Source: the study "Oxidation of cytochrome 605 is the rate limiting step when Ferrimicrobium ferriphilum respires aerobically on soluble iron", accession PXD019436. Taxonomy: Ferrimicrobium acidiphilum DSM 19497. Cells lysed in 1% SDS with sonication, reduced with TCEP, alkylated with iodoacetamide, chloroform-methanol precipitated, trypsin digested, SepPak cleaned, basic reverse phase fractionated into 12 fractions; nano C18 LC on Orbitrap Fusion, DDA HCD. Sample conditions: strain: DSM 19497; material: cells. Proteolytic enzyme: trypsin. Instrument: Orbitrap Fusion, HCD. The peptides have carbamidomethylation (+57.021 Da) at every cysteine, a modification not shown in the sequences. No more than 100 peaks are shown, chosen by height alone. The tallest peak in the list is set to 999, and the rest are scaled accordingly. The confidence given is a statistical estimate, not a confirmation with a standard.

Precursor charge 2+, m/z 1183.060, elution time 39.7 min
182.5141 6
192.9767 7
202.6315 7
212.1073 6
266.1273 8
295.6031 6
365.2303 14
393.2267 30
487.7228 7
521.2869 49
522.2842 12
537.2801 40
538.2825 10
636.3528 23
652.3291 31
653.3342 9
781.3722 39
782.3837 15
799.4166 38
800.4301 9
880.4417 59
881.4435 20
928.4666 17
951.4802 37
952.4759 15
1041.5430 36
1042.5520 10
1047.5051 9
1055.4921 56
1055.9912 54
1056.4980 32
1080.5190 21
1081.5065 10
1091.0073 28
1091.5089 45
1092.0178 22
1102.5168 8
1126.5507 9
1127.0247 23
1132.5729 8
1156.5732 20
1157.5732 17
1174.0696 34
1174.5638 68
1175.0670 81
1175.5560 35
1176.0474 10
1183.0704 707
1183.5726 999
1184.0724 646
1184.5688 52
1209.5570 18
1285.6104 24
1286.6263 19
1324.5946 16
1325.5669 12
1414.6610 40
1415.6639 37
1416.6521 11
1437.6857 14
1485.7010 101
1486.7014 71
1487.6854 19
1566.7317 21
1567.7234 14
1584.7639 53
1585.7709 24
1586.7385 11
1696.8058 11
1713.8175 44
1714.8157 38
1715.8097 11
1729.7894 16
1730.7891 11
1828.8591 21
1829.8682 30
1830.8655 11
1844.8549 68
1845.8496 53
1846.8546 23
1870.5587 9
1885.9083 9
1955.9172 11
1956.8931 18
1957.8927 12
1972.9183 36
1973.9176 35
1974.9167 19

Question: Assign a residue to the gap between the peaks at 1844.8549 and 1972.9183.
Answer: The step is 128.0634; glutamine (Q) has residue mass 128.0586 and matches it.

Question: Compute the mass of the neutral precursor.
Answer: M = (m/z − 1.00728) × 2 = 2364.105 Da.

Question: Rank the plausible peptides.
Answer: IAAHQMEVAEEDLEYVGASFR - very high, 99%

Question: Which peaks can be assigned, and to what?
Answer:
ion	m/z
int(HQ)	266.1273
a4	365.2303
b4	393.2267
b5	521.2869
y5	537.2801
y5 isotope	538.2825
y6	636.3528
b6	652.3291
b6 isotope	653.3342
b7	781.3722
y7	799.4166
b8	880.4417
b8 isotope	881.4435
y8	928.4666
b9	951.4802
b9 isotope	952.4759
y9	1041.5430
y9 isotope	1042.5520
y18++	1055.4921
y18++ isotope	1055.9912
y18++ 2nd isotope	1056.4980
b10	1080.5190
y19++	1091.0073
y19++ isotope	1091.5089
y19++ 2nd isotope	1092.0178
y10	1156.5732
y10 isotope	1157.5732
parent-H2O++	1174.0696
parent-NH3++	1174.5638
parent-NH3++ isotope	1175.0670
parent++	1183.0704
parent++ isotope	1183.5726
parent++ 2nd isotope	1184.0724
parent++ 3rd isotope	1184.5688
b11	1209.5570
y11	1285.6104
b12	1324.5946
y12	1414.6610
y12 isotope	1415.6639
b13	1437.6857
y13	1485.7010
y13 isotope	1486.7014
b14	1566.7317
b14 isotope	1567.7234
y14	1584.7639
y14 isotope	1585.7709
y15	1713.8175
y15 isotope	1714.8157
y15 2nd isotope	1715.8097
b15	1729.7894
b15 isotope	1730.7891
b16	1828.8591
b16 isotope	1829.8682
b16 2nd isotope	1830.8655
y16	1844.8549
y16 isotope	1845.8496
y16 2nd isotope	1846.8546
y17	1972.9183
y17 isotope	1973.9176
y17 2nd isotope	1974.9167

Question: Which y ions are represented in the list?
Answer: y5, y6, y7, y8, y9, y10, y11, y12, y13, y14, y15, y16, y17, y18 and y19.

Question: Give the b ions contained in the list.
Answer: b4, b5, b6, b7, b8, b9, b10, b11, b12, b13, b14, b15 and b16.

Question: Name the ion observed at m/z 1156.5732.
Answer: The signal at m/z 1156.5732 corresponds to y10, namely the last 10 residues (DLEYVGASFR), charge 1+.

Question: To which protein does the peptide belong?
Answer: Carbon monoxide dehydrogenase large chain (cutL1, A0A0D8FW69), residues 576 to 596.